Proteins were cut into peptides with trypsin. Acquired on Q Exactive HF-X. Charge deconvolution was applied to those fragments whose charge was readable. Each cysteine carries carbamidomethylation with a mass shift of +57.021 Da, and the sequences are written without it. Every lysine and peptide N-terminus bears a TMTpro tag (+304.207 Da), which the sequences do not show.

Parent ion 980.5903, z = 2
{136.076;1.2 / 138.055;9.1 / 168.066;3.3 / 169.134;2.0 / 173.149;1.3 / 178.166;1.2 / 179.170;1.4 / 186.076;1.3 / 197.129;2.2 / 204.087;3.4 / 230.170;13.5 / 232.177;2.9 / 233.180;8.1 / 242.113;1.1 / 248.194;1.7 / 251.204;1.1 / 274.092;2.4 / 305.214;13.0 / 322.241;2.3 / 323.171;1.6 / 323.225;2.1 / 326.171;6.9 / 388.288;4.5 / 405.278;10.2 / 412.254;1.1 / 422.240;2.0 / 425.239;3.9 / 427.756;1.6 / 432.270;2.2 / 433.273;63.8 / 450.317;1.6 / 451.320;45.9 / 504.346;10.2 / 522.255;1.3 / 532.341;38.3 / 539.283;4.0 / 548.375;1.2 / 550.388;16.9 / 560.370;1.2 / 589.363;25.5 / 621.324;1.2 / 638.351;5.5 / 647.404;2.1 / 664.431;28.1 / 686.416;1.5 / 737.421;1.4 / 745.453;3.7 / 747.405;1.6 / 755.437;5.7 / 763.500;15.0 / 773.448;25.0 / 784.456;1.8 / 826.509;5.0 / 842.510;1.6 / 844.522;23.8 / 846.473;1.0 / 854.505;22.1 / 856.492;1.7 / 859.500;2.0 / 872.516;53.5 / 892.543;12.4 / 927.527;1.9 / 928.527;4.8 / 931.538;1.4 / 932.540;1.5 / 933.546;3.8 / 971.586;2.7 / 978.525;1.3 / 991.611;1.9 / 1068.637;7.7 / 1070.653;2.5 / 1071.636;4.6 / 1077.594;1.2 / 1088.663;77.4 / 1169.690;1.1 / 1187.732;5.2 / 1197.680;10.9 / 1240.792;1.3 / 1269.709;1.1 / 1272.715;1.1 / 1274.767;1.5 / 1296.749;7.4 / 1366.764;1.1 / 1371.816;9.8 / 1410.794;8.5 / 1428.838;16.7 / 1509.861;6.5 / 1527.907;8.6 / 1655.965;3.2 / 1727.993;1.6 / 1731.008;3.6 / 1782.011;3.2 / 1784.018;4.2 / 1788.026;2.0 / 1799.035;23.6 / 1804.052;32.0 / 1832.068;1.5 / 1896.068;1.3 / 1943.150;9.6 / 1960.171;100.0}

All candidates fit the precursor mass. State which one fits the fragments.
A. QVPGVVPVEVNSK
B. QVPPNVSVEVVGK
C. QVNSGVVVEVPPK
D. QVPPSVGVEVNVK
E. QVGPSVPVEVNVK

E, peptide QVGPSVPVEVNVK. Count the b and y ions that match: 8 for A, 6 for B, 7 for C, 15 for D and 23 for E.

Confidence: 99%
Annotated peaks: y1 (451.320), y2 (550.388), y3 (664.431), y4 (763.500), y5 (892.543), y6 (991.611), y7 (1088.663), y8 (1187.732), y9 (1274.767), y10 (1371.816), y11 (1428.838), y12 (1527.907), b1 (433.273), b2 (532.341), b3 (589.363), b4 (686.416), b5 (773.448), b6 (872.516), b8 (1068.637), b9 (1197.680), b10 (1296.749), b11 (1410.794), b12 (1509.861), y3-NH3 (647.404), y7-H2O (1070.653), y7-NH3 (1071.636), b5-H2O (755.437), b6-H2O (854.505), a1 (405.278), a2 (504.346), a5 (745.453), a6 (844.522), a9 (1169.690), precursor-H2O(2+) (971.586), precursor (1960.171), internal VP-CO (169.134), internal VP (197.129), internal GPS (242.113), internal PVE (326.171), internal VPVE (425.239), internal PVEVN (539.283), internal PVEVNV (638.351), intact tag (305.214)